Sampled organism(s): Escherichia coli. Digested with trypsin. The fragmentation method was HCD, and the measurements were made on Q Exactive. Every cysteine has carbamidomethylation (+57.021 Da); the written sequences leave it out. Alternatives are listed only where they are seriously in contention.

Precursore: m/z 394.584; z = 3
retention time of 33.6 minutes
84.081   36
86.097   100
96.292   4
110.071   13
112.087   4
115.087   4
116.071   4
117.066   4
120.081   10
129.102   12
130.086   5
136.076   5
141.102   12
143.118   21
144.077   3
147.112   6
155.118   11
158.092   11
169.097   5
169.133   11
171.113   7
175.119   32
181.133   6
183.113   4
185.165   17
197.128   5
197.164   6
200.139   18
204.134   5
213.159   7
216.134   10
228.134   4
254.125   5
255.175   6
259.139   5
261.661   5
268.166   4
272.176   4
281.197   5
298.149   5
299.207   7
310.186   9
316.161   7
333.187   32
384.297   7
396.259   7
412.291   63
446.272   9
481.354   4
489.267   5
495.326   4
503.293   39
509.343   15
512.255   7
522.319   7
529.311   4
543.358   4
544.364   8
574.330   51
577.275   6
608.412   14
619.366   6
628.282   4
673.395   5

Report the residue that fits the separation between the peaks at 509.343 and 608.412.
Measured gap 99.069 versus residue mass 99.068: a match to valine (V).

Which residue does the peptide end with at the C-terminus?
That is arginine (R).

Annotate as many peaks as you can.
84.081,K-NH3 immonium
86.097,L/I immonium
112.087,R-NH3 immonium
141.102,b3-H2O++
143.118,int. AV-CO
158.092,y1-NH3
169.133,int. PV-CO
171.113,int. AV
175.119,y1
183.113,b2-NH3
185.165,int. VI-CO
197.128,int. PV
200.139,b2
213.159,int. VI
228.134,int. VAG
255.175,b5++
259.139,y2-NH3
268.166,int. PVA
281.197,b3-H2O
299.207,b3
316.161,y3-NH3
333.187,y3
384.297,a4
412.291,b4
446.272,y4
503.293,y5
509.343,b5
574.330,y6
608.412,b6
673.395,y7

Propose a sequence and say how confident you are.
KAVIPVAGLGTR
Match probability: 0.99

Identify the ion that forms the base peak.
m/z 86.097 is identified as L/I immonium, representing the immonium ion of leucine or isoleucine.

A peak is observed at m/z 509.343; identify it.
m/z 509.343 is due to b5, that is, the first 5 residues (KAVIP), charge 1+.